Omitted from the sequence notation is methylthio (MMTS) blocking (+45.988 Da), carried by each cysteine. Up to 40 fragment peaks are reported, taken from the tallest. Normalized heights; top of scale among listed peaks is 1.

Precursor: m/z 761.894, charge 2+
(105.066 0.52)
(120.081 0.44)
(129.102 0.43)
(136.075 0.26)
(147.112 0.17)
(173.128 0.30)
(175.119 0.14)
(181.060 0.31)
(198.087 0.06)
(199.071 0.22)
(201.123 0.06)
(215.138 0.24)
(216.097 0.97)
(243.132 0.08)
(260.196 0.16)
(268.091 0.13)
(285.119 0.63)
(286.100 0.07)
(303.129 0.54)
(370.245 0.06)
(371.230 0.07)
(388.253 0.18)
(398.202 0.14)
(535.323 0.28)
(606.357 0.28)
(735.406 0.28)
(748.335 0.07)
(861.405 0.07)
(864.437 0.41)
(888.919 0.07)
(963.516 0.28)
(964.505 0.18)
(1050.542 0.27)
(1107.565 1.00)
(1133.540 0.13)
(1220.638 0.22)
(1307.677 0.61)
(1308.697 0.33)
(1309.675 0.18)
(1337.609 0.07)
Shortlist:
  SQSLGSVEEAFQLK - almost certain
PTMs: none | Elemental formula: C66H107N17O24 | Calculated monoisotopic mass: 1521.7675 Da | Intensity explained: 75% | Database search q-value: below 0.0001 | Protein: AP-1 accessory protein LAA1 (LAA1, P39526) | Neutral mass: 1521.773 Da | Order taken from the database: S1-Q2
Ion assignments:
imm. F 120.081
y1-H2O 129.102
y1 147.112
SL-CO internal 173.128
b2-H2O 198.087
b2-NH3 199.071
SL internal 201.123
b2 216.097
y2 260.196
b3-H2O 285.119
b3-NH3 286.100
b3 303.129
y3-H2O 370.245
y3-NH3 371.230
y3 388.253
b4-H2O 398.202
y4 535.323
y5 606.357
y6 735.406
y7 864.437
y8 963.516
y9 1050.542
y10 1107.565
y11 1220.638
y12 1307.677

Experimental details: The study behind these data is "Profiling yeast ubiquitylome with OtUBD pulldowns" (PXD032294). Sample organism: Saccharomyces cerevisiae. Sample conditions: material: whole cell lysate, affinity pulldown eluate; medium: YPD; time: mid-exponential phase. The digest was prepared with trypsin. The measurements were made on Q Exactive.